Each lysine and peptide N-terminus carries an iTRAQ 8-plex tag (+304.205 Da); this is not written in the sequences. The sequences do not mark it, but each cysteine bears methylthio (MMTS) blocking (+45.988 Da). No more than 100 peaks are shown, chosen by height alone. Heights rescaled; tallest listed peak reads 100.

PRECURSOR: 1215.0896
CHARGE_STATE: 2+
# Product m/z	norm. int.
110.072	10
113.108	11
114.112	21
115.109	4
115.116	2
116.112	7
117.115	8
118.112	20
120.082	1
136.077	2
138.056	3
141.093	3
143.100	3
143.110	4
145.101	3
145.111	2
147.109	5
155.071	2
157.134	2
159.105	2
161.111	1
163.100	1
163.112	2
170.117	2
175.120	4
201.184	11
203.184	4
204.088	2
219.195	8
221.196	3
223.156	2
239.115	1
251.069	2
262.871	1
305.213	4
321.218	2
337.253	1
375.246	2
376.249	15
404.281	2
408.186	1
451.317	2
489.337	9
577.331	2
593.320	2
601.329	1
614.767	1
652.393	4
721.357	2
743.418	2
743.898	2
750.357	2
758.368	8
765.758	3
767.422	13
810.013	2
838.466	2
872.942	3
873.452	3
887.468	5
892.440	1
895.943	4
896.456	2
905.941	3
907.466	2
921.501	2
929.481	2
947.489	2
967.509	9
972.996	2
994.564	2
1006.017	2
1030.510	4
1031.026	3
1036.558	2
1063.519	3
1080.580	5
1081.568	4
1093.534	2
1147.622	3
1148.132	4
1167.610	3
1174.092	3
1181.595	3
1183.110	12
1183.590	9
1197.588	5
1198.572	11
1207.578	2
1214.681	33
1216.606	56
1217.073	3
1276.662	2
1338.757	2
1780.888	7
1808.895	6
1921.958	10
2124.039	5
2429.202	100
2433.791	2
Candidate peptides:
- ALYDAELSQM(ox)QTHISDTSV: secure
Modifications: oxidation on M10
Formula: C96[13C]7H165N26[15N]O38S
Cleavage: one end was not made by the enzyme
Order not fixed by the main ion series: Q9-T12, S15-D16, T17-V19
Ion assignments:
- 114.112: reporter ion
- 118.112: reporter ion
- 376.249: b1
- 767.422: b4
- 1198.572: y11-CH4SO
- 113.108: reporter ion
- 110.072: imm. H
- 1921.958: b14
- 489.337: b2
- 967.509: b6
- 117.115: reporter ion
- 758.368: y7
- 1780.888: a13
- 116.112: reporter ion
- 1808.895: b13
- 2124.039: b16
- 1080.580: b7
- 895.943: b13-H2O 2+
- 652.393: b3
- 305.213: cleaved tag
- 115.109: reporter ion
- 1167.610: b8
- 838.466: b5
- 115.116: reporter ion
- 136.077: imm. Y

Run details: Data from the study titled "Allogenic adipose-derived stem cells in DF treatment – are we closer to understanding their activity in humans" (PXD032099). Organism of origin: Homo sapiens. Recorded for this sample: material: wound scraping; clinical group: neuropathic diabetic foot ulcer. Proteolytic enzyme: trypsin. Run on Q Exactive. Note that fragments of known charge are reported as if singly charged.